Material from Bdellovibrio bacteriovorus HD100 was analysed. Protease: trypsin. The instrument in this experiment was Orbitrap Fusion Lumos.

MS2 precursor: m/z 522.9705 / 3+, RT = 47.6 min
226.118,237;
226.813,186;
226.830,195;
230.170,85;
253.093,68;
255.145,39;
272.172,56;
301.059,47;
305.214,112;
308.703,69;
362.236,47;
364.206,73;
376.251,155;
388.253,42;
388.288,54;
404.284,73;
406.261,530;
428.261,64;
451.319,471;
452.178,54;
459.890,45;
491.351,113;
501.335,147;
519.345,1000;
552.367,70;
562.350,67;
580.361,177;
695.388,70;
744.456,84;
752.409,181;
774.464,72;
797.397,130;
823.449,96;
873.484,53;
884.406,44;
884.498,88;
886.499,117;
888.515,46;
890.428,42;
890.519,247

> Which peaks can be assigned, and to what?
226.118 = internal PQ | 305.214 = cleaved tag | 406.261 = b1 | 451.319 = y1 | 491.351 = a2 | 501.335 = b2-H2O | 519.345 = b2 | 562.350 = y2-H2O | 580.361 = y2 | 695.388 = y3 | 744.456 = b4 | 752.409 = y4 | 823.449 = y5

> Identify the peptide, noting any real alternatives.
(+304.21)-TIPQAGDEK(+304.21) [almost certain]

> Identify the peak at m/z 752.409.
That's y4 at m/z 752.409, in other words the last 4 residues (GDEK), charge 1+.